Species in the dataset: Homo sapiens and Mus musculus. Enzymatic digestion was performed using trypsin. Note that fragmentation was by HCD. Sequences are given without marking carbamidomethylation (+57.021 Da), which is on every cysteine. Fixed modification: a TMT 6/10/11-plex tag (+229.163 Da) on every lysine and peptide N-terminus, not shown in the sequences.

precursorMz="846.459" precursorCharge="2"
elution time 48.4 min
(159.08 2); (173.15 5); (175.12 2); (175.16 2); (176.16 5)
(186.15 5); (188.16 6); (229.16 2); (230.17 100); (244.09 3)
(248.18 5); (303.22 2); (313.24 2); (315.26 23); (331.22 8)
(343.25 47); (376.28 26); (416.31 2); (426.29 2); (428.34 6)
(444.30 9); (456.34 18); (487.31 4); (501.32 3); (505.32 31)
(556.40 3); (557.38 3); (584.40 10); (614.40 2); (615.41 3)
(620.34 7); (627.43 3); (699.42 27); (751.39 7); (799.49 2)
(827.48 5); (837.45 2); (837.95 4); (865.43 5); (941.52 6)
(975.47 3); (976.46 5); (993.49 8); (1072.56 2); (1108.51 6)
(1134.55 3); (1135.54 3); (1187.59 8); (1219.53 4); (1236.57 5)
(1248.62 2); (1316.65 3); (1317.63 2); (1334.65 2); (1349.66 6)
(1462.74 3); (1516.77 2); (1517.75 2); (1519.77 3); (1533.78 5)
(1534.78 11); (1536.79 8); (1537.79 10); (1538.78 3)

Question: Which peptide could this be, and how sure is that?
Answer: LIQDQNMDEK
Match confidence: 90%

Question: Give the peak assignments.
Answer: 376.28 (y1), 505.32 (y2), 620.34 (y3), 751.39 (y4), 865.43 (y5), 993.49 (y6), 1108.51 (y7), 1236.57 (y8), 1349.66 (y9), 343.25 (b1), 456.34 (b2), 584.40 (b3), 699.42 (b4), 827.48 (b5), 941.52 (b6), 1072.56 (b7), 1187.59 (b8), 487.31 (y2-18), 975.47 (y6-18), 976.46 (y6-17), 315.26 (a1), 428.34 (a2), 556.40 (a3), 799.49 (a5), 837.45 (prec-18(2+)), 837.95 (prec-17(2+)), 244.09 (int QD), 230.17 (intact tag)